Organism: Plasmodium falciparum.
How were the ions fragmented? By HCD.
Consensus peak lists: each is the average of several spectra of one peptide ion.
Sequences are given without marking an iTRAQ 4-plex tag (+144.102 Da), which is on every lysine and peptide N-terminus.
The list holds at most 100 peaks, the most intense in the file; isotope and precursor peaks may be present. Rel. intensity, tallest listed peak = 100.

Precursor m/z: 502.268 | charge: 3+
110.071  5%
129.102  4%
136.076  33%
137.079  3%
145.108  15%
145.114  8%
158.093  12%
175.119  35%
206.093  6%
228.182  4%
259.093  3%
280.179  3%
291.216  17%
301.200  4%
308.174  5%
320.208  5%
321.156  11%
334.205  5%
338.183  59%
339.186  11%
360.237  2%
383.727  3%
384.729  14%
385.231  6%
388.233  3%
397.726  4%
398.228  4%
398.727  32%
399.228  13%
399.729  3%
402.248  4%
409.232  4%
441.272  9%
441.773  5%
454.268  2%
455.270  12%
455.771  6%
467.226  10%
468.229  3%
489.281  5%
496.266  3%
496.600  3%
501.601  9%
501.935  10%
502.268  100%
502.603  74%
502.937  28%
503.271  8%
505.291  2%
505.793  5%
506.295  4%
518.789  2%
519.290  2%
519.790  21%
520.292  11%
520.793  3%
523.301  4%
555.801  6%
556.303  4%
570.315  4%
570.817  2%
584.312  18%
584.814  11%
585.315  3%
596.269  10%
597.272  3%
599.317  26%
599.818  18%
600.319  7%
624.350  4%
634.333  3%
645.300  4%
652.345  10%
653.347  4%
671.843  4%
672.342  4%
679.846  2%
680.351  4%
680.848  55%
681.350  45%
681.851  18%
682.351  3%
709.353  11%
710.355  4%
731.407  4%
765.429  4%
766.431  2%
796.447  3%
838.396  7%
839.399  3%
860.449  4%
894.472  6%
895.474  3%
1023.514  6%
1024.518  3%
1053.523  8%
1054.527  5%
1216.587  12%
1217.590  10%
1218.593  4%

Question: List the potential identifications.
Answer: YSKEIEEYR
Probability: 0.99
Runners-up: none found

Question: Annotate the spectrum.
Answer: 175.119 y1, 338.183 y2, 467.226 y3, 596.269 y4, 709.353 y5, 838.396 y6, 555.801 y7 2+, 599.317 y8 2+, 308.174 b1, 334.205 b3 2+, 796.447 b4, 398.727 b4 2+, 455.270 b5 2+, 519.790 b6 2+, 584.312 b7 2+, 158.093 y1-NH3, 321.156 y2-NH3, 280.179 a1, 496.266 precursor-H2O 3+, 502.268 precursor 3+, 259.093 internal-EE, 360.237 internal-SK, 402.248 internal-KE, 489.281 internal-SKE, 136.076 imm. Y, 145.108 intact tag, 137.079 imm. Y iso1, 339.186 y2 iso1, 399.228 b4 2+ iso1, 399.729 b4 2+ iso2, 455.771 b5 2+ iso1, 468.229 y3 iso1, 496.600 precursor-H2O 3+ iso1, 502.603 precursor 3+ iso1, 502.937 precursor 3+ iso2, 503.271 precursor 3+ iso3, 520.292 b6 2+ iso1, 520.793 b6 2+ iso2, 556.303 y7 2+ iso1, 584.814 b7 2+ iso1, 585.315 b7 2+ iso2, 597.272 y4 iso1, 599.818 y8 2+ iso1, 600.319 y8 2+ iso2, 710.355 y5 iso1, 839.399 y6 iso1

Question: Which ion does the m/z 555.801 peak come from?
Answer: m/z 555.801 corresponds to y7 2+, i.e. the last 7 residues (KEIEEYR), charge 2+.

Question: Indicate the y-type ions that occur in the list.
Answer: y1, y2, y3, y4, y5, y6, y7 and y8.

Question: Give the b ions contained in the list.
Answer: b1, b3, b4, b5, b6 and b7.